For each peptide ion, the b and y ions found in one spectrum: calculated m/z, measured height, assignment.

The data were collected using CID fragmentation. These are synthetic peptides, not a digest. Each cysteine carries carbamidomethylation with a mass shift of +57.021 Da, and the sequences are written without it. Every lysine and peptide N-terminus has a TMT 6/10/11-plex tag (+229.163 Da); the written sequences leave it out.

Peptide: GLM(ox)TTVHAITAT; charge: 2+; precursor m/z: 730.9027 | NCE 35
1169.655; 0.020 "b9",
1056.571; 0.030 "b8",
985.534; 0.080 "b7",
848.475; 0.170 "b6",
749.406; 0.030 "b5",
712.399; 0.050 "y7",
671.374; 0.320 "b11^2",
648.359; 0.030 "b4",
635.855; 0.430 "b10^2",
613.330; 0.130 "y6",
585.331; 0.890 "b9^2",
528.789; 1.000 "b8^2",
493.271; 0.410 "b7^2",
476.271; 0.010 "y5",
405.234; 0.010 "y4"

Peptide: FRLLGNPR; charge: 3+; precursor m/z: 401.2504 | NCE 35
930.572; 0.011 "b6",
669.404; 0.120 "y6",
646.424; 0.011 "b3",
556.320; 0.228 "y5",
514.316; 0.261 "b7^2",
465.790; 1.000 "b6^2",
443.236; 0.848 "y4",
413.256; 0.043 "y7^2",
408.768; 0.076 "b5^2",
386.215; 0.196 "y3",
380.258; 0.087 "b4^2",
377.239; 0.076 "b1",
335.206; 0.022 "y6^2",
323.716; 0.054 "b3^2",
278.664; 0.022 "y5^2",
272.172; 0.130 "y2",
267.173; 0.446 "b2^2",
175.119; 0.098 "y1"

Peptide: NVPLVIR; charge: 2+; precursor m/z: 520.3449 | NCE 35
865.571; 0.500 "b6",
752.487; 1.000 "b5",
696.477; 0.250 "y6",
653.418; 0.560 "b4",
597.408; 0.640 "y5",
540.334; 0.100 "b3",
500.355; 0.450 "y4",
443.282; 0.620 "b2",
387.271; 0.040 "y3",
348.742; 0.010 "y6^2",
344.213; 0.440 "b1",
299.208; 0.020 "y5^2",
288.203; 0.070 "y2",
175.119; 0.420 "y1"

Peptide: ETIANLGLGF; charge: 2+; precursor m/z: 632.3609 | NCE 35
1098.636; 0.091 "b9",
1041.614; 0.273 "b8",
928.530; 1.000 "b7",
871.509; 0.788 "b6",
758.425; 0.333 "b5",
691.377; 0.091 "y7",
644.382; 0.151 "b4",
620.340; 0.212 "y6",
573.345; 0.182 "b3",
506.297; 0.273 "y5",
393.213; 0.303 "y4",
359.213; 0.030 "b1",
336.192; 0.121 "y3",
223.108; 0.182 "y2"

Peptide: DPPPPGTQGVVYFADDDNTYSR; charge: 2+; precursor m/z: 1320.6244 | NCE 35
1907.841; 0.010 "y17",
1885.917; 0.020 "b16",
1770.890; 0.040 "b15",
1621.713; 0.030 "y14",
1584.826; 0.010 "b13",
1465.623; 0.040 "y12",
1437.758; 0.020 "b12",
1366.555; 0.060 "y11",
1274.694; 0.030 "b11",
1203.491; 0.050 "y10",
1175.626; 0.030 "b10",
1148.529; 1.000 "y21^2",
1100.003; 0.210 "y20^2",
1076.557; 0.010 "b9",
1056.423; 0.030 "y9",
1051.477; 0.600 "y19^2",
1019.536; 0.020 "b8",
1002.950; 0.010 "y18^2",
985.386; 0.030 "y8",
891.477; 0.010 "b7",
870.359; 0.150 "y7",
755.332; 0.100 "y6",
640.305; 0.140 "y5",
539.303; 0.010 "b3",
442.250; 0.010 "b2"

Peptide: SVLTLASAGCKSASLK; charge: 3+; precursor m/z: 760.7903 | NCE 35
1537.877; 0.034 "y11",
1466.840; 0.069 "y10",
1379.808; 0.034 "y9",
1308.771; 0.103 "y8",
1091.719; 0.069 "y6",
1029.614; 0.172 "b9",
982.584; 0.552 "y15^2",
972.593; 0.103 "b8",
953.048; 0.138 "b15^2",
933.050; 0.965 "y14^2",
901.556; 0.172 "b7",
896.506; 0.379 "b14^2",
876.508; 0.862 "y13^2",
852.990; 0.483 "b13^2",
825.984; 0.483 "y12^2",
817.471; 0.310 "b12^2",
814.524; 0.586 "b6",
773.955; 0.241 "b11^2",
769.442; 0.621 "y11^2",
743.486; 0.448 "b5",
734.461; 1.000 "y5",
690.408; 0.552 "y9^2",
654.889; 0.689 "y8^2",
647.429; 0.207 "y4",
630.402; 0.345 "b4",
626.378; 0.103 "y7^2",
576.392; 0.345 "y3",
546.363; 0.207 "y6^2",
529.355; 0.483 "b3",
489.360; 0.310 "y2",
416.271; 0.345 "b2",
376.276; 0.689 "y1",
317.202; 0.172 "b1"

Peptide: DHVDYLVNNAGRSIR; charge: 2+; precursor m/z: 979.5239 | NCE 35
1783.929; 0.010 "b14",
1262.696; 0.200 "y11",
1185.610; 0.020 "b8",
1071.567; 0.020 "b7",
892.468; 0.060 "b14^2",
859.415; 0.020 "b5",
807.429; 1.000 "y14^2",
792.410; 0.010 "b12^2",
696.351; 0.320 "b4",
689.365; 0.010 "y12^2",
659.395; 0.040 "y6",
631.852; 0.130 "y11^2",
581.324; 0.030 "b3",
482.256; 0.030 "b2",
345.197; 0.030 "b1"

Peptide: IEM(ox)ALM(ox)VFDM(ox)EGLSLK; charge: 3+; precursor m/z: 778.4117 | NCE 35
1311.653; 0.071 "b9",
1196.626; 0.214 "b8",
1049.557; 0.214 "b7",
995.990; 0.143 "y15^2",
950.489; 0.143 "b6",
931.469; 0.143 "y14^2",
803.453; 0.143 "b5",
765.891; 0.143 "y11^2",
746.497; 0.357 "y5",
689.476; 0.143 "y4",
576.392; 0.643 "y3",
489.360; 0.643 "y2",
376.276; 1.000 "y1",
343.254; 0.071 "b1"